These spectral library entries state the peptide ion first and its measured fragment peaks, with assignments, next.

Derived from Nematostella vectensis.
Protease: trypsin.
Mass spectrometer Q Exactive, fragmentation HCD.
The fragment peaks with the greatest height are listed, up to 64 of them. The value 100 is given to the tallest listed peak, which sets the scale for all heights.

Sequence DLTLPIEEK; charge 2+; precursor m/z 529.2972
1. 84.045:9 imm(E-H2O)
2. 84.082:12 imm(K-NH3)
3. 86.097:100 imm(L/I)
4. 87.056:5
5. 88.040:4 a1
6. 101.072:4
7. 102.056:9 imm(E)
8. 104.054:5
9. 110.072:11
10. 120.081:28
11. 129.103:15 y1-H2O
12. 130.087:4 y1-NH3
13. 132.102:3
14. 136.076:29
15. 143.118:3
16. 147.113:5 y1
17. 156.077:6
18. 157.098:4
19. 159.092:5
20. 169.134:4
21. 171.114:3
22. 173.129:8
23. 175.120:5
24. 182.081:3
25. 183.150:6 int(LP-CO)
26. 185.165:5
27. 187.145:7 int(LT-CO)
28. 197.129:9 int(LT-H2O)
29. 199.181:7
30. 200.140:4
31. 201.124:60 a2
32. 211.145:4 int(LP)
33. 213.160:4
34. 215.140:19 int(LT)
35. 219.151:6
36. 223.108:4
37. 227.176:7
38. 228.135:4
39. 229.120:16 b2
40. 229.155:13
41. 242.151:14
42. 243.135:18 int(IE)
43. 258.146:4 y2-H2O
44. 285.157:8
45. 292.079:4
46. 312.156:14 b3-H2O
47. 330.166:9 b3
48. 340.188:6 int(PIE)
49. 342.204:4
50. 344.197:4
51. 370.189:3
52. 387.189:3 y3-H2O
53. 397.245:4
54. 405.163:5
55. 405.203:3 y3
56. 469.231:4 int(PIEE)
57. 501.304:8
58. 502.308:11
59. 557.307:21
60. 615.337:39 y5
61. 704.375:14
62. 728.425:5 y6
63. 817.453:4
64. 829.467:14 y7
Confidence: confident

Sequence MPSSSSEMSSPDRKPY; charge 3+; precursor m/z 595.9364
1. 129.103:100
2. 130.087:31
3. 133.044:24
4. 136.076:88 imm(Y)
5. 143.082:20
6. 147.113:51
7. 157.098:36
8. 173.129:27
9. 175.120:17
10. 181.098:29
11. 183.114:17
12. 185.093:41
13. 185.166:26
14. 200.140:41
15. 201.106:33 a2
16. 201.124:48
17. 207.114:31
18. 209.140:16
19. 216.099:18
20. 228.136:30
21. 229.101:16 b2
22. 237.136:60
23. 240.098:20
24. 254.113:18
25. 258.146:20
26. 262.086:19
27. 279.135:96 y2
28. 311.136:44
29. 384.707:26
30. 388.211:26 y6²⁺
31. 402.216:45
32. 431.242:36
33. 499.273:20
34. 532.274:41
35. 533.285:21
36. 552.253:81 y15³⁺
37. 561.279:43
38. 563.331:33 y4
39. 575.231:16 int(PSSSSE)
40. 587.794:17
41. 631.346:32
42. 660.355:23 y5-H2O
43. 688.814:16
44. 692.318:21 y12²⁺
45. 706.268:23 b7
46. 731.383:16
47. 735.835:32 y13²⁺
48. 736.338:32 y13²⁺ M+1
49. 768.404:43
50. 775.415:83 y6
51. 779.350:74 y14²⁺
52. 779.849:78 y14²⁺ M+1
53. 802.368:61
54. 827.876:80 y15²⁺
55. 832.434:18
56. 833.429:25
57. 862.448:42 y7
58. 863.441:16
59. 931.516:27
60. 949.476:57 y8
61. 965.427:21
62. 980.470:30
63. 1080.520:31 y9
64. 1279.554:18 y11-NH3
Confidence: confident

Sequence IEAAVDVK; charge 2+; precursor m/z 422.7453
1. 69.071:4
2. 70.066:7
3. 72.082:8 imm(V)
4. 84.045:4 imm(E-H2O)
5. 84.082:5 imm(K-NH3)
6. 86.097:100 imm(L/I)
7. 97.723:3
8. 102.056:6 imm(E)
9. 110.072:3
10. 120.082:2
11. 129.103:9 y1-H2O
12. 130.087:3 y1-NH3
13. 136.076:5
14. 143.082:2 int(AA)
15. 147.113:9 y1
16. 157.134:1
17. 159.092:2
18. 175.120:1
19. 193.098:1
20. 197.129:3
21. 215.140:31 a2
22. 228.172:2 y2-H2O
23. 242.151:2 int(AAV)
24. 243.135:17 b2
25. 246.182:18 y2
26. 272.171:1
27. 286.141:3 int(AVD)
28. 314.172:3 b3
29. 357.177:9 int(AAVD)
30. 361.209:6 y3
31. 385.211:1 b4
32. 428.252:2
33. 456.247:2
34. 460.278:3 y4
35. 468.213:1
36. 486.223:3
37. 531.313:3 y5
38. 602.353:23 y6
39. 603.363:4
40. 713.382:3 y7-H2O
41. 731.395:10 y7
42. 732.383:4
Confidence: confident